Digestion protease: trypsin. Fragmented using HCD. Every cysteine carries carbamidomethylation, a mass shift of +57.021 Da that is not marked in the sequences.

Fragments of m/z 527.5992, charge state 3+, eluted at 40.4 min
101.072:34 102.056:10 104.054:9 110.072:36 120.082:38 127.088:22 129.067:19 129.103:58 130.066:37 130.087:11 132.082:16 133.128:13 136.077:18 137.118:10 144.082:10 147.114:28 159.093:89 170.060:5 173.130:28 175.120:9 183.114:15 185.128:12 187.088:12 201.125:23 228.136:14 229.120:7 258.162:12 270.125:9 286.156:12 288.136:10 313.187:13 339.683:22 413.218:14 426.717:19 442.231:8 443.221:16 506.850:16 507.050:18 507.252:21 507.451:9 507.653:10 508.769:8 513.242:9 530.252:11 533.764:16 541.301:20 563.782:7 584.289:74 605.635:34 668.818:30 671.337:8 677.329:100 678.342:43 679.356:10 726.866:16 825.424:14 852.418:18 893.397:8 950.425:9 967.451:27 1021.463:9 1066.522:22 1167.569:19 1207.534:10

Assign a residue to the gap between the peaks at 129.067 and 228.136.
The spacing comes out at 99.069. That corresponds to valine (V), residue mass 99.068.

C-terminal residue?
K, that is, lysine.

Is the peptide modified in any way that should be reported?
Nope.

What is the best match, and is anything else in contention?
GAVWTVDEREYQK (firm)

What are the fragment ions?
677.329 is y10^2 | 159.093 is imm(W) | 584.289 is y9^2 | 129.103 is y1-H2O | 101.072 is a2 | 668.818 is y10-NH3^2 | 173.130 is int. TV-CO | 147.114 is y1 | 967.451 is y7 | 201.125 is int. TV | 1066.522 is y8 | 1167.569 is y9 | 129.067 is b2 | 426.717 is y6^2 | 136.077 is imm(Y) | 852.418 is y6 | 726.866 is y11^2 | 533.764 is y8^2 | 183.114 is int. TV-H2O | 228.136 is b3 | 258.162 is int. VW-CO | 286.156 is int. VW | 130.087 is y1-NH3 | 102.056 is imm(E) | 288.136 is int. WT | 270.125 is int. WT-H2O | 950.425 is y7-NH3

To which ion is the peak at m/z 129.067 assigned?
m/z 129.067 is identified as b2, representing the first 2 residues (GA), charge 1+.

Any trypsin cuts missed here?
The sequence shows 1: after R9.

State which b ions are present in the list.
b2 and b3.

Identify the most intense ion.
The signal at m/z 677.329 is annotated y10^2: the last 10 residues (WTVDEREYQK), charge 2+.